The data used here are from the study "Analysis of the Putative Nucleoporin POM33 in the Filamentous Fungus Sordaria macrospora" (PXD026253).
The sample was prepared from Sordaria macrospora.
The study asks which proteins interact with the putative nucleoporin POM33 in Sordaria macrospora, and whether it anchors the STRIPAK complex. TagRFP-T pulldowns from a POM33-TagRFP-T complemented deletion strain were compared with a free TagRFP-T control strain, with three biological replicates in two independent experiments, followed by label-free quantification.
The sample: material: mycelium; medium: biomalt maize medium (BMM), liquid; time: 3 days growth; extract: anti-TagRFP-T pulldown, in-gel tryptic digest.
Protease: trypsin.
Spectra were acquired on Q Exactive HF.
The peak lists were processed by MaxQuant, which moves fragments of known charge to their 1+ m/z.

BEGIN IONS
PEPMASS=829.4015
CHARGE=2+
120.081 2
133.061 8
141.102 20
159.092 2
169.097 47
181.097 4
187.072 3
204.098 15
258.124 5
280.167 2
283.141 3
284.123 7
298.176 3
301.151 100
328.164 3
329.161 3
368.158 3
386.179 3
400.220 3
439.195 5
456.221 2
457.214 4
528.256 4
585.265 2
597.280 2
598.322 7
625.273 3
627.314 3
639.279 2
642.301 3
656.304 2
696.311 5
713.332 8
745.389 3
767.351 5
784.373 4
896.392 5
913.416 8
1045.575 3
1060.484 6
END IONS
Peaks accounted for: [(133.06, "y1"), (204.10, "y2"), (301.15, "y3"), (400.22, "y4"), (598.32, "y6"), (745.39, "y7"), (258.12, "b2"), (329.16, "b3"), (457.21, "b4"), (528.26, "b5"), (642.30, "b6"), (713.33, "b7"), (784.37, "b8"), (913.42, "b9"), (1060.48, "b10"), (187.07, "y2-NH3"), (283.14, "y3-H2O"), (284.12, "y3-NH3"), (625.27, "b6-NH3"), (696.31, "b7-NH3"), (767.35, "b8-NH3"), (896.39, "b9-NH3"), (141.10, "internal PA-CO"), (169.10, "internal PA"), (280.17, "internal PTV-H2O"), (298.18, "internal PTV"), (328.16, "internal ANAA"), (120.08, "F immonium"), (159.09, "W immonium")]
Peptide call: AWAQANAAEFPTVPAN
Probability: 0.99
Molecular formula: C75H108N20O23; Monoisotopic mass: 1656.7896 Da; Precursor error: -0.7 ppm; Intensity explained: 91%; Bond coverage: 13 of 15; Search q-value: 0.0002; Protein's organism: Sordaria macrospora; Neutral mass: 1656.788 Da